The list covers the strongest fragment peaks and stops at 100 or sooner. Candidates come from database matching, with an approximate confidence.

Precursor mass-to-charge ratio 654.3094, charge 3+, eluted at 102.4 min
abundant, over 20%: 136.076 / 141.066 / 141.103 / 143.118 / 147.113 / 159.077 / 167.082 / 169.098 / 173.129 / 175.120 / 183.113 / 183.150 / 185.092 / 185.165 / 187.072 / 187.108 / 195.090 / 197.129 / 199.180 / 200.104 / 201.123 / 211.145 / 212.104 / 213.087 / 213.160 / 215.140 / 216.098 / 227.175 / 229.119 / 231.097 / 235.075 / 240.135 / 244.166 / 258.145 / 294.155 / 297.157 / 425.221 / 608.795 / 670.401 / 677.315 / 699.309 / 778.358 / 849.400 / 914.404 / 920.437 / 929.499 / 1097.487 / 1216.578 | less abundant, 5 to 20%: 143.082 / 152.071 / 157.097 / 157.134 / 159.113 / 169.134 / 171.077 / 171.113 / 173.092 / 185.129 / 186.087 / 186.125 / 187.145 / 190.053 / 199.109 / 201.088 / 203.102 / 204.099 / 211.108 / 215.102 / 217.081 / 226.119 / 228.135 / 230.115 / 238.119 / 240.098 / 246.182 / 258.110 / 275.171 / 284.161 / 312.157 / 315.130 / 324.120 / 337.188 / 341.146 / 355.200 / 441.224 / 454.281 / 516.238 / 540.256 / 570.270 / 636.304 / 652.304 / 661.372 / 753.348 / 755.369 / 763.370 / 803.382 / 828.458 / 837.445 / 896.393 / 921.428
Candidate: DAQTELSPAQAATHDFMK 99%
PTMs: none
Molecular formula: C83H129N23O30S
Theoretical neutral mass: 1959.8996 Da
Error: +3.4 ppm
Share of listed intensity explained: 22%
Backbone bonds with an ion: 11 of 17
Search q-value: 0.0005
Protein match: Ubiquitin-like modifier-activating enzyme 5 (uba-5, P91430)
Protein positions: 387-404
Taxon: Caenorhabditis elegans
Stretches of unproven order: D1-A2, T4-L6, P8-Q10, F16-M17
Ion assignments: y_1 (147.113) | y_3 (425.221) | y_4 (540.256) | y_5 (677.315) | y_6 (778.358) | y_7 (849.400) | y_8 (920.437) | y_11 (1216.578) | y_11++ (608.795) | y_12++ (652.304) | b_2 (187.072) | b_3 (315.130) | y_9-NH3++ (516.238) | b_9-NH3 (896.393) | a_2 (159.077) | internal-PAQ (297.157)

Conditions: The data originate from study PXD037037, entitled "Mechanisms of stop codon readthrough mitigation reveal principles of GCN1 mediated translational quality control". Species listed for the study: Caenorhabditis elegans and Homo sapiens. Proteolysis was carried out with trypsin. Instrument used: Q Exactive HF. Fragmentation used: HCD.